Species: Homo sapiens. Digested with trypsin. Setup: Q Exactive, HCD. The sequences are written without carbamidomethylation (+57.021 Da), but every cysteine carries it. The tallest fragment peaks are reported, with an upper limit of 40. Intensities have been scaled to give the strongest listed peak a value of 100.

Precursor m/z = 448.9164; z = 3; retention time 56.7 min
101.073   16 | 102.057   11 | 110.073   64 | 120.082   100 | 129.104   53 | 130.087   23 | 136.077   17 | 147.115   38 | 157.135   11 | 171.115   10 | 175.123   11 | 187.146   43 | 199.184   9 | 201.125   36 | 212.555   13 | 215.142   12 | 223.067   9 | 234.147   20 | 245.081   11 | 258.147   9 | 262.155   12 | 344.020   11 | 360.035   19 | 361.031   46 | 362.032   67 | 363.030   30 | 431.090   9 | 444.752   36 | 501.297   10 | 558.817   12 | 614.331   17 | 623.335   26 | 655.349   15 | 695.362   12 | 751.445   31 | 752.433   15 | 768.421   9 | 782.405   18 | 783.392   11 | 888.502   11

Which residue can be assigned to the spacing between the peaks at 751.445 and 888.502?
The distance between the peaks is 137.057, which fits the residue mass of histidine (H), 137.059.

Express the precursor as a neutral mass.
The value is 1343.727 Da, the product of (m/z − 1.00728) and 3.

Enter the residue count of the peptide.
Length: 12 residues.

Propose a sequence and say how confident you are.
{"VEDIHGLFSLSK": "99%"}

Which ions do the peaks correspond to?
102.057 is immonium E; 110.073 is immonium H; 120.082 is immonium F; 129.104 is y1-H2O; 130.087 is y1-NH3; 147.115 is y1; 171.115 is internal GL; 201.125 is a2; 234.147 is y2; 245.081 is internal ED; 444.752 is y8++; 501.297 is y9++; 558.817 is y10++; 614.331 is y11-H2O++; 623.335 is y11++; 751.445 is y7; 888.502 is y8